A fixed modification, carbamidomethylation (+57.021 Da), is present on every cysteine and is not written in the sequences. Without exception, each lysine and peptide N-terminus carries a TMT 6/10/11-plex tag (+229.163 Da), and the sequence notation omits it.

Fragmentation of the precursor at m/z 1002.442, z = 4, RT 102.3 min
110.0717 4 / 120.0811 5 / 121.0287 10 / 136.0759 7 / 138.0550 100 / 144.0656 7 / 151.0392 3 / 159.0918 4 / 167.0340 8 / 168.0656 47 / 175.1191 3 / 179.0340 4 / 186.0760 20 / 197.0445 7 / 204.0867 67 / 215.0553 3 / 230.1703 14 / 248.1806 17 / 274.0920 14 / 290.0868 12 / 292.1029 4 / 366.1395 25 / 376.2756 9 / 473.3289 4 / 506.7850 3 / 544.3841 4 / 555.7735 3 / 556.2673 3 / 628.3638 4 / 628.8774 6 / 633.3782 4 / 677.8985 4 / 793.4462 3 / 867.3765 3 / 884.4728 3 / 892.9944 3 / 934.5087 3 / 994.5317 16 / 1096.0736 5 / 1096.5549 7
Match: no peptide assigned

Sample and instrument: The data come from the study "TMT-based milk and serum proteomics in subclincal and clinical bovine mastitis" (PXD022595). Sample origin: Bos taurus. Sample details: material: serum. Digestion enzyme: trypsin. Instrument of acquisition: Q Exactive.